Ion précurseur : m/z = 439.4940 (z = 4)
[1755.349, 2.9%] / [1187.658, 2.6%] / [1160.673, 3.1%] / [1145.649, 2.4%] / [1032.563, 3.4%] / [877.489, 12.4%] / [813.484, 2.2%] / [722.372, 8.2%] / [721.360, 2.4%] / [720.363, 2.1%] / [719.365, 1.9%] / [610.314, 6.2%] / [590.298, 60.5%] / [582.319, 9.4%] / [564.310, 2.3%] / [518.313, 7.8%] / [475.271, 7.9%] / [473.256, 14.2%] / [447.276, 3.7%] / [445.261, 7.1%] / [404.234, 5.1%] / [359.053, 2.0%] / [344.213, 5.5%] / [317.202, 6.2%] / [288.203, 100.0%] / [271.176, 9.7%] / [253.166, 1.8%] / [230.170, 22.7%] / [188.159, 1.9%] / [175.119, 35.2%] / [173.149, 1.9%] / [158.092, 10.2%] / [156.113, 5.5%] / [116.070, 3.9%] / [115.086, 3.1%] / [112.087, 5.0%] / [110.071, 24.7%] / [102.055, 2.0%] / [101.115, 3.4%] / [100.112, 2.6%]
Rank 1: [+229.1629]-NEHLQK[+229.1629]ENER, 0.99
Mods: a TMT 6/10/11-plex tag on the N-terminus and a TMT 6/10/11-plex tag on K6
Molecular formula: C68[13C]8H125N21[15N]2O24
Mass error: -0.5 ppm
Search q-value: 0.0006
Organism: Homo sapiens
Order not fixed by the main ion series: Q5-E9
Peak labels:
175.119,y1
110.071,immonium H
230.170,whole tag
473.256,b2
158.092,y1-NH3
582.319,a3
445.261,a2
610.314,b3
344.213,b1
112.087,immonium R-NH3
1032.563,y6
1145.649,y7
102.055,immonium E

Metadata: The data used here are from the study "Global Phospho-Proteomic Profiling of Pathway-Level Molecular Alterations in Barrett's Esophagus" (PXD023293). The biological source of the sample is Homo sapiens. Sample conditions: material: esophageal biopsy; multiplexed: Barrett's esophagus, paired adjacent normal and non-Barrett's control biopsies. Proteolysis: trypsin. Spectra from Q Exactive HF-X. Processing: isotope clusters collapsed and converted to charge 1; other peaks left as measured.